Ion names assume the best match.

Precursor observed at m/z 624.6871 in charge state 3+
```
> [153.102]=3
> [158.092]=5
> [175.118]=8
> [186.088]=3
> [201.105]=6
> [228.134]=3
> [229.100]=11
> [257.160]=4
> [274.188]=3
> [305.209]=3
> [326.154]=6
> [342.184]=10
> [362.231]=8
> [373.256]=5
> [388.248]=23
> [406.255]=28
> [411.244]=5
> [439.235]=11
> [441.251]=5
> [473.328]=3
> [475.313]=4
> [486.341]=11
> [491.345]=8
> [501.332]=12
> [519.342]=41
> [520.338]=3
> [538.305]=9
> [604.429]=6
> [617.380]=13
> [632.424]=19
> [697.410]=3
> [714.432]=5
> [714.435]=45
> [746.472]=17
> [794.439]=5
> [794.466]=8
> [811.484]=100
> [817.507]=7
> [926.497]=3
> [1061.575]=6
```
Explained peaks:
175.12 y1
274.19 y2
373.26 y3
486.34 y4
617.38 y5
714.43 y6
811.48 y7
926.50 y8
406.26 b1
519.34 b2
632.42 b3
746.47 b4
817.51 b5
1061.58 b7
158.09 y1-NH3
257.16 y2-NH3
697.41 y6-NH3
794.47 y7-NH3
501.33 b2-H2O
491.35 a2
604.43 a3
186.09 internal NA
201.11 internal PM-CO
228.13 internal IN
229.10 internal PM
326.15 internal PPM
342.18 internal PMI
439.24 internal PPMI
441.25 internal PMIV
538.31 internal PPMIV
Putative peptide: [+304.2054]-TLINAEDPPMIVVR [almost certain]
Modified residues: an iTRAQ 8-plex tag on the N-terminus
Chemical formula: C76[13C]7H142N21[15N]O24S
Monoisotopic mass: 1871.0493 Da
Error: -5.3 ppm
Matched intensity: 78%
Bond coverage: 13 of 13
Species: Felis catus
Stretches of unproven order: none

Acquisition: Origin (species): Felis catus. Protease: trypsin. Instrument | TripleTOF 5600.